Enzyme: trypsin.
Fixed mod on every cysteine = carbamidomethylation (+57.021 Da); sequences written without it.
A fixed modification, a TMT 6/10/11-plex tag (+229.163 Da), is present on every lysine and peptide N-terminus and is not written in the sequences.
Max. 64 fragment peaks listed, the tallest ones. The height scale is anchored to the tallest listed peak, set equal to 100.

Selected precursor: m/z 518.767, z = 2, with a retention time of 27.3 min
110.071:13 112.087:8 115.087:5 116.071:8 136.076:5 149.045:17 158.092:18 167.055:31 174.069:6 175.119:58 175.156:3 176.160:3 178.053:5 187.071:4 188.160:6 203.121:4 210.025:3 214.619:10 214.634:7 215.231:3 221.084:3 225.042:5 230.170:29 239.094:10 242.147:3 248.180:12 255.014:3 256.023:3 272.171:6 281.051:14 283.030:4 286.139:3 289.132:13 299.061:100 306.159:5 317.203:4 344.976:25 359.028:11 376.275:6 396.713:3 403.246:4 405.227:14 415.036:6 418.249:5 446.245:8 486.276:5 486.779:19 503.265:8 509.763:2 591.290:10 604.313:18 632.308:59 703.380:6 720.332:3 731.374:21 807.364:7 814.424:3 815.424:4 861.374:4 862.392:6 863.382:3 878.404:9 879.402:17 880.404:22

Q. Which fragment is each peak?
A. 175.119 y1 +R | 306.159 y2 +M | 405.227 y3 +V | 591.290 y5 +GE | 720.332 y6 +E | 317.203 b1 +S | 446.245 b2 +E | 503.265 b3 +G | 632.308 b4 +E | 731.374 b5 +V | 158.092 y1-NH3 | 289.132 y2-NH3 | 418.249 a2 | 604.313 a4 | 703.380 a5 | 509.763 parent-H2O++ | 286.139 int GEV | 112.087 Imm-R-NH3 | 230.170 whole tag

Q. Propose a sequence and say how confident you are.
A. SEGEVMR - confident

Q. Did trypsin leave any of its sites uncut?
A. Zero missed sites.

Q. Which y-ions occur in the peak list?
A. y1, y2, y3, y5 and y6.

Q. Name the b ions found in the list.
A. b1, b2, b3, b4 and b5.

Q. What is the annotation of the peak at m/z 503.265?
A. m/z 503.265 is due to b3, that is, the first 3 residues (SEG), charge 1+.